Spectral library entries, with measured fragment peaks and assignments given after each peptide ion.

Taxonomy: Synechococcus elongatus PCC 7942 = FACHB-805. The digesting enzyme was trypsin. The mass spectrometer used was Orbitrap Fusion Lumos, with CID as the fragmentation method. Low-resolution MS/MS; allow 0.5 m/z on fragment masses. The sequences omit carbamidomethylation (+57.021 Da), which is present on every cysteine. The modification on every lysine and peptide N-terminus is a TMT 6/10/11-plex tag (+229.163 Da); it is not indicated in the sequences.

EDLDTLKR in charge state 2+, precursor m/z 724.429
715.7;100.0 <precursor-H2O++>,702.3;85.3 <b4>,746.5;72.6 <y4>,646.6;50.4,474.2;39.4 <b2>,716.5;38.5,974.6;33.5 <y6>,694.6;32.3,
703.3;30.5 <b4 iso1>,488.0;28.8 <y6++>,645.7;25.2,747.6;24.9 <y4 iso1>,545.5;22.9 <y7++>,1290.8;17.7,1291.8;17.3,706.3;16.9,
1292.7;15.4,637.3;14.6 <b7++>,707.3;14.1,373.8;13.4 <y4++>,975.7;13.2 <y6 iso1>,714.6;13.2,1274.8;11.5,704.4;11.1,
708.2;10.7,1273.7;9.5 <b7>,705.4;9.4,638.2;8.4,1089.8;8.1 <y7>,475.3;7.9 <b2 iso1>,647.5;7.7,693.8;7.5,
1289.7;7.1,861.6;6.8 <y5>,538.4;6.7,685.5;6.3,709.2;6.1,359.3;5.9 <b1>,712.7;5.7,1218.7;5.5,
230.2;5.5,376.3;5.4,699.3;5.3,1293.7;5.2,1272.8;4.9,697.4;4.8,818.7;4.7,686.6;4.7,
696.3;4.6,695.5;4.4,624.5;4.0,670.9;4.0,679.9;4.0,606.4;3.8,692.3;3.7,489.0;3.6,
643.6;3.6,652.4;3.5,748.6;3.4,532.4;3.4 <y2>,862.6;3.4 <y5 iso1>,700.6;3.4,729.5;3.3 <y4-NH3>,914.7;3.3,
663.4;3.3,1090.7;3.3 <y7 iso1>,803.4;3.2 <b5>,587.4;3.2 <b3>,662.1;3.2,745.6;3.1,698.4;3.1,558.5;3.1,
644.6;3.1,634.6;3.0,402.4;3.0,605.4;2.9,609.6;2.9,1275.8;2.9,473.4;2.8,450.3;2.7,
666.5;2.7,800.7;2.7,577.4;2.7,681.4;2.7,559.4;2.6,505.4;2.6,607.4;2.6,430.4;2.6,
1219.7;2.6,628.6;2.6,1071.7;2.5 <y7-H2O>,611.6;2.5,623.4;2.4,1072.7;2.4,1018.9;2.4,667.7;2.4,
749.5;2.4,682.9;2.4,536.5;2.4,711.5;2.4
Est. probability: 99%

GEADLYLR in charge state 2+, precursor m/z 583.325
564.4;100.0 <y4>,602.3;94.5 <b4>,565.3;31.4 <y4 iso1>,603.3;21.4 <b4 iso1>,878.5;20.3 <b6>,715.4;16.2 <b5>,1009.6;12.1,991.5;11.3 <b7>,
574.4;11.1 <precursor-H2O++>,1008.6;10.5,1010.7;9.6,416.3;9.6 <b2>,879.5;9.4 <y7>,548.4;7.0,489.4;6.9,675.4;6.2,
601.2;6.0,560.4;6.0,750.4;5.8 <y6>,992.6;5.7 <b7 iso1>,716.4;5.4 <b5 iso1>,600.0;5.2,566.4;4.7,1011.6;4.5,
271.1;4.5,573.3;4.2,490.5;4.1,744.4;4.1,604.4;4.0,547.4;3.9 <y4-NH3>,230.1;3.7,433.3;3.6 <y3-H2O>,
526.6;3.5,523.6;3.5,605.4;3.4,674.4;3.3,175.0;3.3 <y1>,462.4;3.2,434.3;3.2,695.5;3.1,
530.3;3.1,505.4;3.0,559.4;3.0,571.9;2.9,487.4;2.9 <b3>,388.4;2.9,936.6;2.8,751.5;2.8 <y6 iso1>,
402.9;2.8,561.5;2.7,880.5;2.6 <y7 iso1>,451.4;2.6 <y3>,937.5;2.5,562.7;2.3,1006.7;2.2,577.1;2.1,
376.3;2.1,502.0;2.0,850.6;2.0,1012.6;1.9,417.4;1.9 <b2 iso1>,714.8;1.8,993.5;1.8,504.4;1.8,
575.4;1.8,348.4;1.7,990.6;1.6,552.7;1.6,549.5;1.6,1007.8;1.5,1005.6;1.5,514.5;1.5,
657.5;1.5,662.5;1.5,833.6;1.5,445.6;1.5,963.6;1.4,249.2;1.4,719.5;1.4,679.6;1.4,
567.5;1.4,554.1;1.4,287.3;1.3,503.3;1.3,745.5;1.3,832.4;1.3,506.3;1.3,676.4;1.3,
288.3;1.3,555.4;1.3,308.1;1.3,934.7;1.2,696.4;1.2,877.6;1.2,703.4;1.2,277.2;1.2,
659.5;1.2,550.7;1.1,557.7;1.1,697.6;1.1
Est. probability: 99%